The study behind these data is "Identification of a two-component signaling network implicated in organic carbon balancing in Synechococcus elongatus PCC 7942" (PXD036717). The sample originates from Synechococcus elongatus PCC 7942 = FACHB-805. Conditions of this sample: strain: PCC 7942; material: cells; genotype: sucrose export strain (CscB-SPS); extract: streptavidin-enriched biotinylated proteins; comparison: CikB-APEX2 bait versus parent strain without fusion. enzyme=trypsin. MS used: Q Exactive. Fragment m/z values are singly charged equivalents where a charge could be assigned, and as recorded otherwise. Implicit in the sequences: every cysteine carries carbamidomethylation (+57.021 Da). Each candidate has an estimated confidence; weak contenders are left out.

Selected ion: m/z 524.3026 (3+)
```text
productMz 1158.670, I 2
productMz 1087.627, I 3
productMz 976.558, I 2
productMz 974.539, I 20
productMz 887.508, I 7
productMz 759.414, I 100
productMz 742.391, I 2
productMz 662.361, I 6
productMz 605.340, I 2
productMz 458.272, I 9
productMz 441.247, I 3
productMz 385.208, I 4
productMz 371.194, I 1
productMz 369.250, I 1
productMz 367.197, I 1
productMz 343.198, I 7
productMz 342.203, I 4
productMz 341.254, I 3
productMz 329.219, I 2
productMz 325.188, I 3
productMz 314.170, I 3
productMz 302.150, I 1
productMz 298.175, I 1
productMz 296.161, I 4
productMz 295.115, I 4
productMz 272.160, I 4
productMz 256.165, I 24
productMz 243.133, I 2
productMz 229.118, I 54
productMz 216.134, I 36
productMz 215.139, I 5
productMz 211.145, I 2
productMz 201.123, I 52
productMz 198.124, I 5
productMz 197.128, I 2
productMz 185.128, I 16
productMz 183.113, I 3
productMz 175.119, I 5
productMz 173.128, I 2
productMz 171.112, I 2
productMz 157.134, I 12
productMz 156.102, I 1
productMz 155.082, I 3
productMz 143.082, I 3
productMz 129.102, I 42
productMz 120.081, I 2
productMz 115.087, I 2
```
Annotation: [(175.119, "y1 +R"), (458.272, "y4 +PSV"), (605.340, "y5 +F"), (662.361, "y6 +G"), (759.414, "y7 +P"), (887.508, "y8 +K"), (974.539, "y9 +S"), (1087.627, "y10 +I"), (1158.670, "y11 +A"), (229.118, "b2 +VE"), (342.203, "b3 +I"), (441.247, "y4-NH3"), (742.391, "y7-NH3"), (201.123, "a2"), (115.087, "int(AA-CO)"), (143.082, "int(AA)"), (155.082, "int(PG)"), (157.134, "int(IA-CO)"), (185.128, "int(IA)"), (198.124, "int(SK-H2O)"), (215.139, "int(EI-CO)"), (216.134, "int(SK)"), (243.133, "int(EI)"), (256.165, "int(IAA)"), (272.160, "int(AIS)"), (296.161, "int(EIA-H2O)"), (302.150, "int(PGF)"), (314.170, "int(EIA)"), (329.219, "int(ISK)"), (343.198, "int(AAIS)"), (369.250, "int(IAAI)"), (385.208, "int(EIAA)"), (120.081, "immonium F")]
Best match: VEIAAISKPGFPSVR
Confidence in the match: firm, 99%
Lower-ranked matches: none close
Mods: none | Formula: C72H119N19O20 | Monoisotopic mass: 1569.8879 Da | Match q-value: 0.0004 | Measured neutral mass: 1569.886 Da | Order taken from the database: V1-E2, P12-V14